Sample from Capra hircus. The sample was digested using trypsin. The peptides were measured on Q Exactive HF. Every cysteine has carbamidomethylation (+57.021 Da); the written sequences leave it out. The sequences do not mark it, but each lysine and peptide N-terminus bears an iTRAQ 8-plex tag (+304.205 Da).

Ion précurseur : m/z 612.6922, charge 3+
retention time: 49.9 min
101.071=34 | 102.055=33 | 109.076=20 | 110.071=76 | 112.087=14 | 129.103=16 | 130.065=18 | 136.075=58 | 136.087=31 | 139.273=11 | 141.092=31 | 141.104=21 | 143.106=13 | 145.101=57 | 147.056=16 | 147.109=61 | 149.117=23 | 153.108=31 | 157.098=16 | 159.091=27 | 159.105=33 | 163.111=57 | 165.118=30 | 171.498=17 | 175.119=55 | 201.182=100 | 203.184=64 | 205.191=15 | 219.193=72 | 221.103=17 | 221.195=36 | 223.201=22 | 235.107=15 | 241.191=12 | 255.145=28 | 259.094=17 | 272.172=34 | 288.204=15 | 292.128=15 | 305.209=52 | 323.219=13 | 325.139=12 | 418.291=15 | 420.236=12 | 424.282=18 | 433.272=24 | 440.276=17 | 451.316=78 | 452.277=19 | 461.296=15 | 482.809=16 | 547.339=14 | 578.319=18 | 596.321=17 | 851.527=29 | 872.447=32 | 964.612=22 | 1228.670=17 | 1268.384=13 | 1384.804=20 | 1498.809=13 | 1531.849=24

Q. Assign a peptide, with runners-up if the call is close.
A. FGSFEIFKPR
Confidence: firm

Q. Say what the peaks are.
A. immonium E at 102.055, immonium R-NH3 at 112.087, y1 at 175.119, y2-NH3 at 255.145, y2 at 272.172, a1 at 424.282, b1 at 452.277, y5^2 at 482.809, y6^2 at 547.339, b3-H2O at 578.319, y4 at 851.527, b5 at 872.447, y5 at 964.612, y9 at 1384.804

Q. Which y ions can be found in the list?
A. y1, y2, y4, y5, y6 and y9.

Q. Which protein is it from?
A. Selenoprotein O (A0A8C2QWZ0), residues 209 to 218; the same sequence is also encoded elsewhere (other genes: 1).

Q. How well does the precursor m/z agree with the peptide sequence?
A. The calculated m/z equals 612.6924; accordingly, the error equals -0.4 ppm.

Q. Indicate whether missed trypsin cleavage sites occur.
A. Zero missed sites.